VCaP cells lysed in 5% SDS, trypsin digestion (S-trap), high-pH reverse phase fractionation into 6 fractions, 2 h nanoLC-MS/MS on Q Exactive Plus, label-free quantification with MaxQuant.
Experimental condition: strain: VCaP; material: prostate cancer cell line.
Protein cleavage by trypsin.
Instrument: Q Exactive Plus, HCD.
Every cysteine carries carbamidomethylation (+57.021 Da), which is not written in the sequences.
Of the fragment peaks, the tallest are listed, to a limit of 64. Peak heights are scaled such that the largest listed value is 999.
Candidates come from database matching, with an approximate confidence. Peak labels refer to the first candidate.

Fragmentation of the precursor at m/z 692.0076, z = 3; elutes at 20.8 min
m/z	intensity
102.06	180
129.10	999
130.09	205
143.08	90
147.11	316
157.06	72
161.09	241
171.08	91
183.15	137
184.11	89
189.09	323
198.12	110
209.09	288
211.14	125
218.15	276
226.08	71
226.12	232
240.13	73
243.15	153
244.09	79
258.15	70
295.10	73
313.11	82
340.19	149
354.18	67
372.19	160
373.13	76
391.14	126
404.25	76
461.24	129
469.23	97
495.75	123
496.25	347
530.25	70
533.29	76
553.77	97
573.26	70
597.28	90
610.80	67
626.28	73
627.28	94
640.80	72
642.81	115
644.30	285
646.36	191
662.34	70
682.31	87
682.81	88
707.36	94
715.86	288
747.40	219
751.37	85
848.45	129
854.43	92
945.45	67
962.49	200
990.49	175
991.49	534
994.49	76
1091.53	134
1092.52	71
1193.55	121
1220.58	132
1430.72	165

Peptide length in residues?
19 residues long.

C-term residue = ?
K, that is, lysine.

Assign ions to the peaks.
y1	147.11
y2	218.15
y4	461.24
y6	646.36
y7	747.40
y8	848.45
y9	962.49
y10	1091.53
y11	1220.58
y11(2+)	610.80
y13	1430.72
y13(2+)	715.86
y14(2+)	751.37
b2	243.15
b3	372.19
b5	573.26
b6	644.30
b8	854.43
y1-H2O	129.10
y1-NH3	130.09
y9-NH3	945.45
y13-NH3(2+)	707.36
b2-NH3	226.12
b3-H2O	354.18
b6-H2O	626.28
b6-NH3	627.28
internal-PLE	340.19
internal-EEN	373.13
internal-PLEE	469.23
immonium E	102.06

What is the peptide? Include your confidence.
NKENSAPLEENTTGKNEAK
Confidence in the match: 99%